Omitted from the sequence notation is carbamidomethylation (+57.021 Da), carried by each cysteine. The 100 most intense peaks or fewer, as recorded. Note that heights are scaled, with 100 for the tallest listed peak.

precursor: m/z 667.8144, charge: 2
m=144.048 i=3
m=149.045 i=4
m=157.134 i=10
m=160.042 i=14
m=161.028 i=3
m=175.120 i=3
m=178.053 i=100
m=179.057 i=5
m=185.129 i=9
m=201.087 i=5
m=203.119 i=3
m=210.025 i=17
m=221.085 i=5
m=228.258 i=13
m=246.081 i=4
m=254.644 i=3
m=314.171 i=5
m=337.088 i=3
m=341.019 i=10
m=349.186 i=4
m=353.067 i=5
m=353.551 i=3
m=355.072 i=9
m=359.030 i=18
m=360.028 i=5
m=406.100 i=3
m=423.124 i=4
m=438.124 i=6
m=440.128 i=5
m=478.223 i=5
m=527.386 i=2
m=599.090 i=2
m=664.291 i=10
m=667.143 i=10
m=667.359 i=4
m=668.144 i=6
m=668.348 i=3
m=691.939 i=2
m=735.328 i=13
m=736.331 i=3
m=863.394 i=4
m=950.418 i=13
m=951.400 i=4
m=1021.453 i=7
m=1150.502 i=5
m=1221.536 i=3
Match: LAEASQAADESSR
Est. probability: 99%
Other contenders: n/a
PTMs: none
Mass error: +2.4 ppm
Bond coverage: 10 of 12
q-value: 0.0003
Precursor neutral mass: 1333.614 Da
Assigned peaks: 157.134 a2+; 175.120 y1+; 185.129 b2+; 314.171 b3+; 349.186 y3+; 478.223 y4+; 664.291 y6+; 735.328 y7+; 736.331 y7+ M+1; 863.394 y8+; 950.418 y9+; 1021.453 y10+; 1150.502 y11+; 1221.536 y12+

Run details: Source species: Temnothorax nylanderi. Enzyme used for proteolysis: trypsin. Acquired on Q Exactive HF with HCD.